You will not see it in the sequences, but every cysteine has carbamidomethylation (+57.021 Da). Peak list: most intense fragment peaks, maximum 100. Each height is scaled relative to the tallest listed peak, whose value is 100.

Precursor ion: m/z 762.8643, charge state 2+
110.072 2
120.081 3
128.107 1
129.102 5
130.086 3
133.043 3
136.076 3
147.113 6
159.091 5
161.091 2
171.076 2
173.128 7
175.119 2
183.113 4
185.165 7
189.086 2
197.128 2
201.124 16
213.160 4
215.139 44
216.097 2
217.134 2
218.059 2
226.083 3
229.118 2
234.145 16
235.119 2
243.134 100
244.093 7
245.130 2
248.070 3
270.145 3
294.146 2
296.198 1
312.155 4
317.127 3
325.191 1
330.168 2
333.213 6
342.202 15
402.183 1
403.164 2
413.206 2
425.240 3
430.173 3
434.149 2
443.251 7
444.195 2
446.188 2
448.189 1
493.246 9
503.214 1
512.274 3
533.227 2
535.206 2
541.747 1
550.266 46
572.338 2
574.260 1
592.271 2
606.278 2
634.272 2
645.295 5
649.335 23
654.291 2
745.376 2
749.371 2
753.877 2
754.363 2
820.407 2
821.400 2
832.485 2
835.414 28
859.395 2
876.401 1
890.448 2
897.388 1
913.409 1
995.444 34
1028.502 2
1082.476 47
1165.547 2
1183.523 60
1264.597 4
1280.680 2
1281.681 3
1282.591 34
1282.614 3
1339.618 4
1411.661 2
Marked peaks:
147.113	y1
234.145	y2
333.213	y3
493.246	y4
550.266	y5
649.335	y6
835.414	y7
995.444	y8
1082.476	y9
541.747	y9++
1183.523	y10
592.271	y10++
1282.591	y11
243.134	b2
342.202	b3
443.251	b4
129.102	y1-H2O
130.086	y1-NH3
533.227	y9-NH3++
425.240	b4-H2O
512.274	b5-H2O
215.139	a2
161.091	int. TS-CO
171.076	int. TS-H2O
173.128	int. VT-CO
183.113	int. VT-H2O
189.086	int. TS
201.124	int. VT
218.059	int. GC
229.118	int. EV
248.070	int. SC
312.155	int. EVT-H2O
317.127	int. VGC
330.168	int. EVT
434.149	int. SCW
446.188	int. CWV
448.189	int. VTSC
133.043	imm(C(cam))
159.091	imm(W)
Call: LEVTSCWVGCVSK (99%)
Mods: only the fixed ones; Molecular formula: C65H105N17O21S2; Calculated monoisotopic mass: 1523.7112 Da; Error: +1.8 ppm; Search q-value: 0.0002; Order not shown by the fragments: L1-E2

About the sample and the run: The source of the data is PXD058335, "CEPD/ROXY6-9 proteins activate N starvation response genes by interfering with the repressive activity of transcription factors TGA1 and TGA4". The origin of the sample is Arabidopsis thaliana. The sample: strain: Col-0; material: root; treatment: biotin 150 µM, 1 h; extract: streptavidin pull-down of biotinylated proteins. The sample was digested using trypsin. The instrument used was Q Exactive HF. The peak lists were processed by MaxQuant, which moves fragments of known charge to their 1+ m/z.